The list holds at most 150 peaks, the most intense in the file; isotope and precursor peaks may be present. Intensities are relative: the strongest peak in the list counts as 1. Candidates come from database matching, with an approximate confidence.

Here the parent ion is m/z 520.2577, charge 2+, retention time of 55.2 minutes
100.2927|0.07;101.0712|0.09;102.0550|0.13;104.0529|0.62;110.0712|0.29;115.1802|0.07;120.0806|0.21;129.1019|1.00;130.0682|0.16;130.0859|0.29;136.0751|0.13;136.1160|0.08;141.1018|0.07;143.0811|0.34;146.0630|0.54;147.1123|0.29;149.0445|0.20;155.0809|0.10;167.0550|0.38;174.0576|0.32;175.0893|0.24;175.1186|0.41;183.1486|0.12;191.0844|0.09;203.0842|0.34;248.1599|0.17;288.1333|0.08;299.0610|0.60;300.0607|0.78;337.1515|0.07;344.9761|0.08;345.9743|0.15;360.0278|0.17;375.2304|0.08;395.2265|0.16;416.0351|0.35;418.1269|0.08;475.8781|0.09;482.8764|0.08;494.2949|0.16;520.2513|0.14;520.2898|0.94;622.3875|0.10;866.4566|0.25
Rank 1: (ac)-MDEKVFTK (0.99)
Theoretical neutral mass: 1038.5056 Da
Error: -4.6 ppm
Explained intensity: 39%
Backbone bonds with an ion: 6 of 7
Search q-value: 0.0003
Protein: Serine/threonine-protein phosphatase 2A catalytic subunit alpha isoform (PPP2CA, P67775)
Organism: Homo sapiens
Fragment assignments:
102.0550	imm E
104.0529	imm M
120.0806	imm F
129.1019	y1-H2O
130.0859	y1-NH3
146.0630	a1
147.1123	y1
174.0576	b1
248.1599	y2
395.2265	y3
418.1269	b3
494.2949	y4
622.3875	y5
866.4566	y7

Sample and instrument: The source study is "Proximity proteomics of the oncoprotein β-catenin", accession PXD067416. Sample from Homo sapiens. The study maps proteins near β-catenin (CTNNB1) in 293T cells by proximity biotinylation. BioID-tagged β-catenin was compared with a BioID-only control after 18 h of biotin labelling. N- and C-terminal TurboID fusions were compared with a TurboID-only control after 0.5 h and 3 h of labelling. Experimental condition: strain: HEK293T; material: cells, streptavidin pull-down of biotinylated proteins; treatment: biotin; dose: 500 µM biotin; time: 3 h biotin labelling; medium: DMEM with 10% fetal bovine serum. The sample was digested using trypsin. Acquired on LTQ Orbitrap Velos with HCD.